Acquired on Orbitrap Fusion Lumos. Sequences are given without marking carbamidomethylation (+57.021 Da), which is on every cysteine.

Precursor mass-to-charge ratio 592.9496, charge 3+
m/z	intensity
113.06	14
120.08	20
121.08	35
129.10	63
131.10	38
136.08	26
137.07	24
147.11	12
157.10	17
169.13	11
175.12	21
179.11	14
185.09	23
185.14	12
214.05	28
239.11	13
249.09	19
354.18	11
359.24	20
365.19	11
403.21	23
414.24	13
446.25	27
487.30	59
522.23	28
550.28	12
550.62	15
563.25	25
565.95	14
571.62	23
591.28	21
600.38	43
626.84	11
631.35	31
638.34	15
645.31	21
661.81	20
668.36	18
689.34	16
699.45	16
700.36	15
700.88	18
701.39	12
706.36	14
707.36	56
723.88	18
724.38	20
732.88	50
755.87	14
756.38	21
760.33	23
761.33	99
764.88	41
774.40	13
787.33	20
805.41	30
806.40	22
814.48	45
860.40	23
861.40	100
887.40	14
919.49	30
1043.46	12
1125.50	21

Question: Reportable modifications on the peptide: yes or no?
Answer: Yes, it is modified: oxidation on M2, oxidation on M4 and oxidation on M5.

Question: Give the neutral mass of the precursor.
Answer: With 1.00728 as the proton mass, (m/z − 1.00728) × 3 = 1775.827 Da.

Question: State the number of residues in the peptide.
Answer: Residue count: 14.

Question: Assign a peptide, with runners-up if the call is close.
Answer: TM[+15.9949]EM[+15.9949]M[+15.9949]YKDVIQALR (confidence 99%)

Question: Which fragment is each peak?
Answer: 175.12 -> y1 +R, 359.24 -> y3 +AL, 487.30 -> y4 +Q, 600.38 -> y5 +I, 699.45 -> y6 +V, 814.48 -> y7 +D, 626.84 -> y10^2 +M[+15.9949]YK, 700.36 -> y11^2 +M[+15.9949], 764.88 -> y12^2 +E, 249.09 -> b2 +TM[+15.9949], 668.36 -> y11-64^2, 732.88 -> y12-64^2, 755.87 -> y12-18^2, 185.09 -> b2-64, 571.62 -> parent-64^3, 136.08 -> immonium Y, 756.38 -> y12-18^2 iso1